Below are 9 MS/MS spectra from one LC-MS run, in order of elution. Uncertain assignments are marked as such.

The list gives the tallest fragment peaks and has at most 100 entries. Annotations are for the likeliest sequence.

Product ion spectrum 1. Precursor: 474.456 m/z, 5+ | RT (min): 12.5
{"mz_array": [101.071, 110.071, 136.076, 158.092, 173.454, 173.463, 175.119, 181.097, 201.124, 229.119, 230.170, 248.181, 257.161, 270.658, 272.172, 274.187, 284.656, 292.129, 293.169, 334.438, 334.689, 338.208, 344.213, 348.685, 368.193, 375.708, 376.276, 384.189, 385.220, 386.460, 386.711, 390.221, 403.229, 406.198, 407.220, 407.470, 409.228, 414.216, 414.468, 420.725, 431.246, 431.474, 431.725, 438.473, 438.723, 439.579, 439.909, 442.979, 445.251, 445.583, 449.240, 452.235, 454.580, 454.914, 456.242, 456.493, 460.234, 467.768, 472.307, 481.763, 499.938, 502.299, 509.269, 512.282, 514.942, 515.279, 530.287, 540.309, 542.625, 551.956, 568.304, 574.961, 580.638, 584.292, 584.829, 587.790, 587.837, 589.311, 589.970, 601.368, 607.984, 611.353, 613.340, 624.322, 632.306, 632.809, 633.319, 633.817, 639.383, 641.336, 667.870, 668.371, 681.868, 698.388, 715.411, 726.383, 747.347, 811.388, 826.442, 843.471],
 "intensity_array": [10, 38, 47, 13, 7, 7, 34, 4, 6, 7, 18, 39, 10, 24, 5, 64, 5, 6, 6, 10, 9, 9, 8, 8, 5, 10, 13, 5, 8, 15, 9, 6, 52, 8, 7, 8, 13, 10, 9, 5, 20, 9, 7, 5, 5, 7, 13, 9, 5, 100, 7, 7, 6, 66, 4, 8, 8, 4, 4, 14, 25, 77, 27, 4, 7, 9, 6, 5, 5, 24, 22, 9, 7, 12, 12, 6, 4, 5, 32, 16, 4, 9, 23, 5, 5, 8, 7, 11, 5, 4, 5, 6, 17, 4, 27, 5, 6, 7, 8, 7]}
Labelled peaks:
502.299  y4
454.914  b8+++
274.187  y2
403.229  y3
136.076  imm. Y
110.071  imm. H
175.119  y1
589.970  b11+++
715.411  y6
509.269  b9+++
551.956  b10+++
613.340  b7++
568.304  b3
431.246  b2
230.170  whole tag
681.868  b8++
601.368  y5
409.228  b7+++
158.092  y1-NH3
584.829  b6++
101.071  imm. Q
257.161  y2-NH3
414.216  b2-NH3
348.685  b4++
344.213  b1
406.198  b5++
385.220  y3-H2O
826.442  y7-NH3
229.119  internal VE
843.471  y7
811.388  b5
390.221  b6+++
201.124  internal VE-CO
292.129  internal YQ
540.309  a3
284.656  b3++
698.388  y6-NH3
Peptide candidates: {"[+229.1629]-NSHQN[+0.9840]K[+229.1629]GHYQNVVEVR": "95%"}
Modified residues: a TMT 6/10/11-plex tag on the N-terminus, deamidation on N5 and a TMT 6/10/11-plex tag on K6

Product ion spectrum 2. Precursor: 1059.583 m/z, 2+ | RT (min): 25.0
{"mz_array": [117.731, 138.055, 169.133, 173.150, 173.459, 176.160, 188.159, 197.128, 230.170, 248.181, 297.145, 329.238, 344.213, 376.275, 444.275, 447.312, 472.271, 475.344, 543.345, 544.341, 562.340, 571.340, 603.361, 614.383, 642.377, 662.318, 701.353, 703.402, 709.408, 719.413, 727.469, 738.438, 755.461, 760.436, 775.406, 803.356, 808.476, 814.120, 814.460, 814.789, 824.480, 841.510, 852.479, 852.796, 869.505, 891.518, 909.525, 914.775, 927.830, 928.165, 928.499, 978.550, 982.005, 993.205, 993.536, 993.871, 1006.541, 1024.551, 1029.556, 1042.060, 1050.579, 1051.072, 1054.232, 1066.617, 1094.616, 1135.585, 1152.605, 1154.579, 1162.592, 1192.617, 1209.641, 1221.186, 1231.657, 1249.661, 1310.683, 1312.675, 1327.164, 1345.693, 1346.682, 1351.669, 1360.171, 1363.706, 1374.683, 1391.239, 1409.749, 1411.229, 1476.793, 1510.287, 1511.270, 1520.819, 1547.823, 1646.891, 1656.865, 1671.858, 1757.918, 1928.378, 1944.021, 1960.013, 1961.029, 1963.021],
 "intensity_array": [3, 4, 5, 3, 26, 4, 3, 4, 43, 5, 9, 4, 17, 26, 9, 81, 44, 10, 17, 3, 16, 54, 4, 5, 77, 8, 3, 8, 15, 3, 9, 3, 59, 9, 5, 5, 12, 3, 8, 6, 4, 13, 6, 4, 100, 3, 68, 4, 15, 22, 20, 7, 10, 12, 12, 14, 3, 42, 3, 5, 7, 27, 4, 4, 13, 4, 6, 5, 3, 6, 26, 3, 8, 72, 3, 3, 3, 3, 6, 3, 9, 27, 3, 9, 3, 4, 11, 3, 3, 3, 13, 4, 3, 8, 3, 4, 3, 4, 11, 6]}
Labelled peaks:
869.505  b6
447.312  y2
642.377  b4
1249.661  y9
909.525  y6
755.461  b5
571.340  b3
472.271  b2
230.170  whole tag
1024.551  y7
1051.072  precursor-NH3++
1363.706  y10
1209.641  b9
376.275  y1
543.345  a3
344.213  b1
562.340  y3
709.408  y4
841.510  a6
1094.616  b8
1547.823  y12
808.476  y5
1476.793  y11
727.469  a5
444.275  a2
1671.858  b13
1231.657  y9-H2O
1050.579  precursor-H2O++
1152.605  y8
1346.682  y10-NH3
1192.617  b9-NH3
852.479  b6-NH3
614.383  a4
1135.585  y8-NH3
1646.891  y13
1066.617  a8
1757.918  y14-NH3
1345.693  y10-H2O
891.518  y6-H2O
738.438  b5-NH3
1006.541  y7-H2O
1310.683  b10
1409.749  b11
Peptide candidates: {"[+229.1629]-NQVALNPQN[+0.9840]TVFDAK[+229.1629]": "99%"}
Modified residues: a TMT 6/10/11-plex tag on the N-terminus, deamidation on N9 and a TMT 6/10/11-plex tag on K15

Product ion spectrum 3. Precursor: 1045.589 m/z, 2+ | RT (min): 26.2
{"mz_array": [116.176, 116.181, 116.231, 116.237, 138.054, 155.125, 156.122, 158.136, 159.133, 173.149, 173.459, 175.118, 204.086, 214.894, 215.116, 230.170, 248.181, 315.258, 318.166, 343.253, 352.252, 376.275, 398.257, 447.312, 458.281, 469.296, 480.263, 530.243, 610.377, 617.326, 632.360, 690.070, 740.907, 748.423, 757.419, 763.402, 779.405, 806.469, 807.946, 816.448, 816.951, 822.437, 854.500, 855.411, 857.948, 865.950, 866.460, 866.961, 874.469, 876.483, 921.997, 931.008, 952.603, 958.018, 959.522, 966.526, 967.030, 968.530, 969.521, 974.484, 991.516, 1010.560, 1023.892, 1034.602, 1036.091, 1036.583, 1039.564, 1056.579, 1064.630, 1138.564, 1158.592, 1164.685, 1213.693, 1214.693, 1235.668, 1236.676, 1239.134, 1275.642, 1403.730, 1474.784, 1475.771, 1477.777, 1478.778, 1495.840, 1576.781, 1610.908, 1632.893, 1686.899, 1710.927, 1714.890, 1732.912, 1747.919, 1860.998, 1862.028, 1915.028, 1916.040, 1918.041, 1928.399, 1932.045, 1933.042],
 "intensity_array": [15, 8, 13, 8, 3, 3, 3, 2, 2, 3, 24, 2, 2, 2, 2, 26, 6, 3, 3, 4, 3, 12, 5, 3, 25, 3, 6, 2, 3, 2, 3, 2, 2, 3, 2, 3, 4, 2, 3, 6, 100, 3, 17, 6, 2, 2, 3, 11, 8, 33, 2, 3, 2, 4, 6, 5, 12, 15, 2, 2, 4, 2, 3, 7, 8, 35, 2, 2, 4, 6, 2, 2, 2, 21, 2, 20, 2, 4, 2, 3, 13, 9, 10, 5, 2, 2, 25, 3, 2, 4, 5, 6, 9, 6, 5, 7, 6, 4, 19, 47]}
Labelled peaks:
816.951  y9++
1036.583  precursor-H2O++
230.170  whole tag
1632.893  y9
458.281  b2
1236.676  b6
854.500  y5
376.275  y1
874.469  y10++
1747.919  y10
1495.840  y8
779.405  internal HK[+229.1629]FD[+21.9819]
1714.890  b10
343.253  b1
991.516  y6
1686.899  a10
447.312  y2
822.437  b9++
807.946  y9-H2O++
315.258  a1
610.377  y3
748.423  y8++
952.603  b4
865.950  y10-NH3++
740.907  b8++
757.419  internal DHK[+229.1629]F
974.484  y6-NH3
857.948  b10++
Peptide candidates: {"[+229.1629]-LDHK[+229.1629]FDLMYAK[+229.1629] plus a sodium ion in place of a proton (+21.982 Da), site not determined": "90%"}

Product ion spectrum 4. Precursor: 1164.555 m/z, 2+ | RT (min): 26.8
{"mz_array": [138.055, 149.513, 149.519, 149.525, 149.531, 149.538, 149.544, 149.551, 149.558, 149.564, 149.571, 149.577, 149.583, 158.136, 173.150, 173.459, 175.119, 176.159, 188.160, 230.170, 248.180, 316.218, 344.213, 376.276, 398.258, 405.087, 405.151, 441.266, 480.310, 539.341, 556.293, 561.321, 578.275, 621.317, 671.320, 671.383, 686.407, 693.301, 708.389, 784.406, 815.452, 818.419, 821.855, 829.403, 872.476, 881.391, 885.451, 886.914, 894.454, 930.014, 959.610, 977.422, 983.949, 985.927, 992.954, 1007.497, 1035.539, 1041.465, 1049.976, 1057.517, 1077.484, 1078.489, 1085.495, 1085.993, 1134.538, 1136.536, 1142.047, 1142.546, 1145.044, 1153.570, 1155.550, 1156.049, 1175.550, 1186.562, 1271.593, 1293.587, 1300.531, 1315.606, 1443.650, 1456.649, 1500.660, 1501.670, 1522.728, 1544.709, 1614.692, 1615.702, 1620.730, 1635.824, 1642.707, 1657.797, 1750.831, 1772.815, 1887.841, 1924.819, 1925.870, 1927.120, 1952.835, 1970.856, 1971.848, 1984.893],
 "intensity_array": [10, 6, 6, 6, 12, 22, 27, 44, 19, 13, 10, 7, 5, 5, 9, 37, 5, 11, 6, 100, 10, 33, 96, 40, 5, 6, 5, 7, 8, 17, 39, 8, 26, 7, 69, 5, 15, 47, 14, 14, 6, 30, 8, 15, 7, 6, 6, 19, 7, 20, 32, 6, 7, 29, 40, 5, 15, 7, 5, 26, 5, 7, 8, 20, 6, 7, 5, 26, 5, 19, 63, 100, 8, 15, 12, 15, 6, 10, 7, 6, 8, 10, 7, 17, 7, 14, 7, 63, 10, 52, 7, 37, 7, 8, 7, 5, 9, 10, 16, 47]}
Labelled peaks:
230.170  whole tag
1156.049  precursor-NH3++
344.213  b1
671.320  b4
1155.550  precursor-H2O++
1657.797  y11
1984.893  y14
992.954  y14++
376.276  y1
556.293  b3
1772.815  y12
316.218  a1
1142.546  b8
886.914  y12++
539.341  y2
1544.709  y10
686.407  y3
1293.587  b9
1035.539  y6
1186.562  y7
829.403  y11++
784.406  b5
1642.707  b12
1315.606  y8
1952.835  b14
983.949  y14-H2O++
1443.650  y9
441.266  b2
1887.841  y13
872.476  y5
885.451  b6
815.452  y4
1456.649  b10
Peptide candidates: {"[+229.1629]-NPDDITQEEYGEFYK[+229.1629] and a sodium ion in place of a proton (+21.982 Da), position not fixed by the fragments": "90%"}

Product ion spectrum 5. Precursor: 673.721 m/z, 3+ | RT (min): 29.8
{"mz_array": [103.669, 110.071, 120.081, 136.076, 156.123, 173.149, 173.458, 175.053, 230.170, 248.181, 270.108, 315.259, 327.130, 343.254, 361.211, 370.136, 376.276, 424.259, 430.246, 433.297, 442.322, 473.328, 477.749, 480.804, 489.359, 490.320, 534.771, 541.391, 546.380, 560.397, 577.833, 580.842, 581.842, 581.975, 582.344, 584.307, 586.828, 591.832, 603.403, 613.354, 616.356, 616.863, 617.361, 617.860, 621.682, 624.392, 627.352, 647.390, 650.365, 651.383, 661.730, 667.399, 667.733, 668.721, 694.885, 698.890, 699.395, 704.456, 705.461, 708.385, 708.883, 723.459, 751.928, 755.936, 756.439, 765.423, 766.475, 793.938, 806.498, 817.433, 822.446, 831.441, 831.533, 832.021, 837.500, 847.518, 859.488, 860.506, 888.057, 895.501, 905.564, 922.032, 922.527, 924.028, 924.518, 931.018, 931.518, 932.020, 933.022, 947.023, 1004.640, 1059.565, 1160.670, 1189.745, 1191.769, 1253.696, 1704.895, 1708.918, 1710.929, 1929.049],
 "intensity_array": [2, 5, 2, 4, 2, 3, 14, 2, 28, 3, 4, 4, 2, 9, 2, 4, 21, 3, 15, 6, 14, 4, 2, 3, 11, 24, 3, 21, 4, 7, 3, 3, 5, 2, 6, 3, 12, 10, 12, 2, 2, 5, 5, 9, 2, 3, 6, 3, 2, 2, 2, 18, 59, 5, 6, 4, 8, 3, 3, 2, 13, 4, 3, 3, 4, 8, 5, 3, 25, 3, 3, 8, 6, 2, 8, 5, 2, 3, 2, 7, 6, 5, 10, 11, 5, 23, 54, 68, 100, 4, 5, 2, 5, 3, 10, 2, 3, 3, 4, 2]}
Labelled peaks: none
Peptide candidates: no confident match

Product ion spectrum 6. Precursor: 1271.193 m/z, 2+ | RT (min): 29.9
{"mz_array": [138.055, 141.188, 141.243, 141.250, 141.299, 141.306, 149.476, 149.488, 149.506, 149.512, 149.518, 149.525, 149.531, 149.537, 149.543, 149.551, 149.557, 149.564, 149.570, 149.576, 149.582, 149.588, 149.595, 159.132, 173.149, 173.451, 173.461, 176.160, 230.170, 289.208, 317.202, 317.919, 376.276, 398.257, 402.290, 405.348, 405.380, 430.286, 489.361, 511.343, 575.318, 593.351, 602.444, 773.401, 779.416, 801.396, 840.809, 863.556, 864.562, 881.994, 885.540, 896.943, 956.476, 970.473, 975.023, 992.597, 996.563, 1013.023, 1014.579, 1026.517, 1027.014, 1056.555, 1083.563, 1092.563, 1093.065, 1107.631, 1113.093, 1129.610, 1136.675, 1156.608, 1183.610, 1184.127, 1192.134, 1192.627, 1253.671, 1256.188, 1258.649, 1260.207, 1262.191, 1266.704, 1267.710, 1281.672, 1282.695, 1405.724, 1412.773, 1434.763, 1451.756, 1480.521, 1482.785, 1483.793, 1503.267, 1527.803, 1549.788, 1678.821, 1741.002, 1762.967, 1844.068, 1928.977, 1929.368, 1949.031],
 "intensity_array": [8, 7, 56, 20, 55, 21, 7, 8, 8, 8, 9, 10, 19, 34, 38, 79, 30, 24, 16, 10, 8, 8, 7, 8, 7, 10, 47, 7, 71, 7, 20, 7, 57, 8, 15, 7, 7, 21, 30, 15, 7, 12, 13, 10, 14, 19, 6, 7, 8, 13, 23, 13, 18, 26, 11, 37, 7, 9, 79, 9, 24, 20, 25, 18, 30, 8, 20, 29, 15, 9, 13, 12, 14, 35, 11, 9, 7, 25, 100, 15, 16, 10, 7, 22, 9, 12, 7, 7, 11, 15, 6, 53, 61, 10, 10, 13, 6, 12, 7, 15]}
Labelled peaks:
1262.191  precursor-H2O++
1014.579  y6
230.170  whole tag
376.276  y1
1527.803  b9
489.361  y2
1129.610  y7
970.473  b12++
1083.563  b14++
1027.014  b13++
1405.724  y9
430.286  b2
1113.093  y14++
1056.555  y13++
317.202  b1
1267.710  b7-NH3 isotope
1266.704  b7-NH3
1136.675  b6
1949.031  y12
402.290  a2
779.416  b5
1762.967  y10
602.444  y3
896.943  b11++
881.994  y10++
593.351  b3
975.023  y12++
1678.821  b10
1412.773  b8
1258.649  y8
289.208  a1
996.563  y6-H2O
863.556  y5
Peptide candidates: {"[+229.1629]-SIYGEK[+229.1629]FEDENFILK[+229.1629] + a sodium ion in place of a proton (+21.982 Da) (site open)": "90%"}

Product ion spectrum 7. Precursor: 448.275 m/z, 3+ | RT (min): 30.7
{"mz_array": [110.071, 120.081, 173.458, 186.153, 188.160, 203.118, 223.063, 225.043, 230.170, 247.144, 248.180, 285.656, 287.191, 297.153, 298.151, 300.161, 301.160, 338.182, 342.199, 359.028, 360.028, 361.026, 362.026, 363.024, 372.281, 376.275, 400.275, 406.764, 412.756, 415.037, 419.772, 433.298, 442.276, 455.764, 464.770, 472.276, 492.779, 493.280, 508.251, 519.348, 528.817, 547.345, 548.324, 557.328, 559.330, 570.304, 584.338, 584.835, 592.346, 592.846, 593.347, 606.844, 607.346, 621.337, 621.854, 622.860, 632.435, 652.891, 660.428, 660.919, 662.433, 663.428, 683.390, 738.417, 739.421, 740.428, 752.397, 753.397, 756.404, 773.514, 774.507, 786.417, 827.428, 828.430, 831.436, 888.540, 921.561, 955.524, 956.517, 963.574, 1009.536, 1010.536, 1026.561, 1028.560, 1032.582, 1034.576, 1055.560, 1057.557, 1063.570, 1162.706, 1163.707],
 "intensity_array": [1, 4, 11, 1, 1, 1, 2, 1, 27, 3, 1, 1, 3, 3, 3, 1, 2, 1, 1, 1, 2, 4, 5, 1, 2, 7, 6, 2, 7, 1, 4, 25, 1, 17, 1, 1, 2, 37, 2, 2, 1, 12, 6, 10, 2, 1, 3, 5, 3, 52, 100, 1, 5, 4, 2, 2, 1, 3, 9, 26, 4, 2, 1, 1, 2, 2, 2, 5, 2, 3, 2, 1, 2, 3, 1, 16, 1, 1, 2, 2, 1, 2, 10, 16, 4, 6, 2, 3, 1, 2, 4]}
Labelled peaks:
230.170  whole tag
433.298  y2
547.345  b3
660.428  b4
376.275  y1
400.275  b2
120.081  imm. F
773.514  b5
287.191  b1
372.281  a2
519.348  a3
632.435  a4
528.817  y7++
285.656  y3++
472.276  y6++
342.199  y4++
442.276  precursor-H2O+++
683.390  y4
570.304  y3
Peptide candidates: {"[+229.1629]-GLFIIDGK[+229.1629] and a sodium ion in place of a proton (+21.982 Da), position not fixed by the fragments": "40%", "something else": "60%"}

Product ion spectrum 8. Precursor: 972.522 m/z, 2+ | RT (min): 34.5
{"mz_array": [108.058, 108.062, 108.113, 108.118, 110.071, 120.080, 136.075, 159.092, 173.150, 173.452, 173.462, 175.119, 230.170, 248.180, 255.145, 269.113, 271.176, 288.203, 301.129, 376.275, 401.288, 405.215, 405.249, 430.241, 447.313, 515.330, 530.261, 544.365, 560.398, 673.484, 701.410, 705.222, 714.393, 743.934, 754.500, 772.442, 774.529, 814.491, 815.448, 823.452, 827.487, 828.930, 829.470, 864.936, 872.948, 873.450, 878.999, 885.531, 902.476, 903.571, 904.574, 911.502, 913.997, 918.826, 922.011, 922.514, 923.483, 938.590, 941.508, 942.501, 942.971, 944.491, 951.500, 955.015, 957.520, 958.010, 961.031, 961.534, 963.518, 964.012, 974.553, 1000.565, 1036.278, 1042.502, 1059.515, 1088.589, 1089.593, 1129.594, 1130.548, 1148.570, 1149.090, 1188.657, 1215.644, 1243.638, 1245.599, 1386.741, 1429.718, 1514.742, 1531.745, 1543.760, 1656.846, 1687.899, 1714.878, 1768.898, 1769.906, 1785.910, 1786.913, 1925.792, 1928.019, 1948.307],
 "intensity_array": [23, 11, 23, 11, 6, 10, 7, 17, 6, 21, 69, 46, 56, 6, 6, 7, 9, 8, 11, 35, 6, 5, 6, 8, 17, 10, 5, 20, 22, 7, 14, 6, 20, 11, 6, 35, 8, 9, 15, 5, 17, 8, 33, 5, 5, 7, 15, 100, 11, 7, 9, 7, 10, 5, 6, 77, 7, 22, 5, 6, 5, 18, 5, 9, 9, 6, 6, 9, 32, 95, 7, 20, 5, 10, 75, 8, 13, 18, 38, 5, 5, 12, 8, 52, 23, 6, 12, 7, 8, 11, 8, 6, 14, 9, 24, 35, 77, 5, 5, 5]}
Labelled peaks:
885.531  y7
964.012  precursor-NH3++
1059.515  b7
230.170  whole tag
1243.638  b9
175.119  y1
1130.548  b8
963.518  precursor-H2O++
1000.565  y8
944.491  b6
1129.594  y9
159.092  imm. W
815.448  b5
701.410  y5
1429.718  b10
1543.760  b11
515.330  y4
271.176  y2-NH3
814.491  y6
288.203  y2
828.930  b12++
1656.846  b12
1215.644  a9
401.288  y3
530.261  b7++
Peptide candidates: {"[+229.1629]-SVNGK[+100.0160]EDAIWNLLR": "90%"}
Modified residues: a TMT 6/10/11-plex tag on the N-terminus and succinylation on K5

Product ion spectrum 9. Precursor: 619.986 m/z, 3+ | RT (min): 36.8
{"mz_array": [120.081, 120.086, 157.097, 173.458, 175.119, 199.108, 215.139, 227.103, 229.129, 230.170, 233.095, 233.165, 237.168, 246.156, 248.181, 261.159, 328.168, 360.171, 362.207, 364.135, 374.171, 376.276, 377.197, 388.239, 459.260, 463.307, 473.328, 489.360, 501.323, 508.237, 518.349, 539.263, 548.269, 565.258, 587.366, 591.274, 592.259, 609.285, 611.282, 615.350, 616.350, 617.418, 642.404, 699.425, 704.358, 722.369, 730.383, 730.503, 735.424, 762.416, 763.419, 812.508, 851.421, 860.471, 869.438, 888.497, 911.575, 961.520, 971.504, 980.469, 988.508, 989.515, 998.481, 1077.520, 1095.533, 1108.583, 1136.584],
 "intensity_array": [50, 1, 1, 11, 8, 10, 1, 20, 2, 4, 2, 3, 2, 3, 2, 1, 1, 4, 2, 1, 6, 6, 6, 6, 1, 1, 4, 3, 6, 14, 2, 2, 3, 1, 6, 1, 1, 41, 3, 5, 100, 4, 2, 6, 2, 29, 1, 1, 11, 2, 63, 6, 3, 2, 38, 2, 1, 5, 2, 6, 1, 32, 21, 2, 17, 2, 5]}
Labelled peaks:
616.350  b4
763.419  b5
120.081  imm. F
609.285  y5
869.438  y7
989.515  b7
722.369  y6
998.481  y8
227.103  internal PE
1095.533  y9
508.237  y4
735.424  a5
199.108  internal PE-CO
175.119  y1
501.323  b3
374.171  internal FPE
980.469  y8-H2O
377.197  y3
388.239  b2
1136.584  b8
961.520  a7
473.328  a3
230.170  whole tag
360.171  y3-NH3
246.156  y2
548.269  y9++
233.165  internal FL-CO
851.421  y7-H2O
539.263  y9-H2O++
1077.520  y9-H2O
229.129  y2-NH3
704.358  y6-H2O
362.207  internal FLT
971.504  b7-H2O
860.471  b6
1108.583  a8
233.095  internal TM
261.159  internal FL
592.259  y5-NH3
215.139  internal TI
591.274  y5-H2O
364.135  internal TMM
Peptide candidates: {"[+229.1629]-GTIDFPEFLTMMAR": "99%"}
Modified residues: a TMT 6/10/11-plex tag on the N-terminus

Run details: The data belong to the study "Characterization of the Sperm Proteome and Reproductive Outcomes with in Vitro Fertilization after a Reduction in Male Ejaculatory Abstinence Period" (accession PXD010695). The material is from Homo sapiens. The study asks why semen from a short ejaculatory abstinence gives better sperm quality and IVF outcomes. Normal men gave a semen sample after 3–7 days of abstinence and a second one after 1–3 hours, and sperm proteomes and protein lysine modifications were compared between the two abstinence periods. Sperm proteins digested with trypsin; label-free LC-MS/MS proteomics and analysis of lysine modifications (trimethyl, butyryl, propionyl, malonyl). Conditions of this sample: material: sperm from semen; clinical group: normal. Enzyme used for proteolysis: trypsin. The measurements used Orbitrap Fusion as the mass spectrometer and HCD for fragmentation.